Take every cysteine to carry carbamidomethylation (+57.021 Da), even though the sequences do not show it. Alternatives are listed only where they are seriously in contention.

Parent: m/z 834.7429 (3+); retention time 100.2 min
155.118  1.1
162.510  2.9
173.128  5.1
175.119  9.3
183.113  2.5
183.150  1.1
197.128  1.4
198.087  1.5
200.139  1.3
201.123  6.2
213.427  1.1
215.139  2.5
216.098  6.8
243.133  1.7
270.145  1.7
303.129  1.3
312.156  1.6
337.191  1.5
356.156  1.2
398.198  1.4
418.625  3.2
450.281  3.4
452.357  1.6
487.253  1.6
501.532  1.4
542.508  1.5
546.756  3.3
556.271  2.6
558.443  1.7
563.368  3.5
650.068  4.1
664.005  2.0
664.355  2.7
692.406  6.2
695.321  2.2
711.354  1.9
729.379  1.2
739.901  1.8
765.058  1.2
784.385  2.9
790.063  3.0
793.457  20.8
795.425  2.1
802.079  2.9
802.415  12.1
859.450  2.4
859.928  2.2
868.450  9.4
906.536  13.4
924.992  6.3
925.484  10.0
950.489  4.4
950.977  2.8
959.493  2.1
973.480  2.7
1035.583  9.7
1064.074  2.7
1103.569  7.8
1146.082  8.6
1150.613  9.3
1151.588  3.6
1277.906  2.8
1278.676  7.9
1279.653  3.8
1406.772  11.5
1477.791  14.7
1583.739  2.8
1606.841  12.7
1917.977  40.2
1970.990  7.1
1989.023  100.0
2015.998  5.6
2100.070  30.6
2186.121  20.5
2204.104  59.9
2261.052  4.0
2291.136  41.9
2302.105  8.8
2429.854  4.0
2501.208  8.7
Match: LSSQAS[+79.9663]LEEAKQDELTEIFKR
Probability: 98%
Also possible: n/a
Modified residues: phosphorylation on S6
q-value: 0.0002
Neutral mass: 2501.207 Da
Residues whose order the peaks leave open: L1-S2, S3-A5, F19-K20
Ions assigned: y1 at 175.119; y3 at 450.281; y4 at 563.368; y5 at 692.406; y6 at 793.457; y7 at 906.536; y8 at 1035.583; y9 at 1150.613; y10 at 1278.676; y11 at 1406.772; y12 at 1477.791; y13 at 1606.841; y14++ at 868.450; y15++ at 924.992; y16 at 2015.998; y19 at 2302.105; b2 at 201.123; b5 at 487.253; y13-NH3++ at 795.425; y14-H2O++ at 859.450; y14-NH3++ at 859.928; y16-H3PO4 at 1917.977; y16-H3PO4++ at 959.493; y17-H3PO4 at 1989.023; y19-H3PO4 at 2204.104; y20-H3PO4 at 2291.136; y20-H3PO4++ at 1146.082; b2-H2O at 183.113; b3-H2O at 270.145; b4-H2O at 398.198; b6-H3PO4 at 556.271; a2 at 173.128; parent-H3PO4+++ at 802.079; int(LT-H2O) at 197.128; int(SQ-H2O) at 198.087; int(AK) at 200.139; int(LT) at 215.139; int(SQ) at 216.098; int(LE) at 243.133; int(SSQ) at 303.129

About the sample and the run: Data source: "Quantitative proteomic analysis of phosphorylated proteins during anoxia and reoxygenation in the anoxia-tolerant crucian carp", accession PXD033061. In terms of species, the sample is from Carassius carassius. Conditions of this sample: material: brain; extract: phosphopeptides (TiO2 enrichment). The proteins had been digested by trypsin. Instrument of acquisition: Q Exactive.